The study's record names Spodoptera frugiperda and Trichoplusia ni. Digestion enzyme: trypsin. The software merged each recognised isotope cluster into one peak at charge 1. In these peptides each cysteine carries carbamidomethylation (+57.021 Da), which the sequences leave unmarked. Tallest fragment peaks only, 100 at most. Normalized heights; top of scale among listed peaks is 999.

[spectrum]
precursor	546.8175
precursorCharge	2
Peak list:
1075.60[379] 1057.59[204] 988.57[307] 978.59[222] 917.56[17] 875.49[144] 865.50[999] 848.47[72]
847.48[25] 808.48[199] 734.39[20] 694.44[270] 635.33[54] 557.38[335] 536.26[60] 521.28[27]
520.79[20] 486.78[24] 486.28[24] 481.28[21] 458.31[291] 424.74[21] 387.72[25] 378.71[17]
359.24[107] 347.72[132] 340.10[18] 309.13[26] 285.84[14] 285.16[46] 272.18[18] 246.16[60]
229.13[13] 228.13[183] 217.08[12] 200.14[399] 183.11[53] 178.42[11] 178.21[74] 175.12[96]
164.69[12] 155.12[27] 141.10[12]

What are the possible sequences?
NLGNHVVIAR
Confidence: 0.99

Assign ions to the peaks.
865.50: y8, 200.14: a2, 557.38: y5, 458.31: y4, 694.44: y6, 978.59: y9, 808.48: y7, 228.13: b2, 347.72: y6^2, 359.24: y3, 175.12: y1, 848.47: y8-17, 246.16: y2, 536.26: b5, 635.33: b6, 285.16: b3, 309.13: int. GNH, 847.48: b8, 424.74: y8-17^2, 481.28: y9-17^2, 229.13: y2-17

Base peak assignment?
The peak at m/z 865.50 is assigned to y8, which represents the last 8 residues (GNHVVIAR), charge 1+.

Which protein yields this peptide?
Large ribosomal subunit protein eL22 (LOC118264645, Q962T6, Spodoptera frugiperda), residues 75 to 84 (shared; other genes: 1).

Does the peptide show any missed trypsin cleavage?
No missed cleavages.

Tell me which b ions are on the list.
b2, b3, b5, b6 and b8.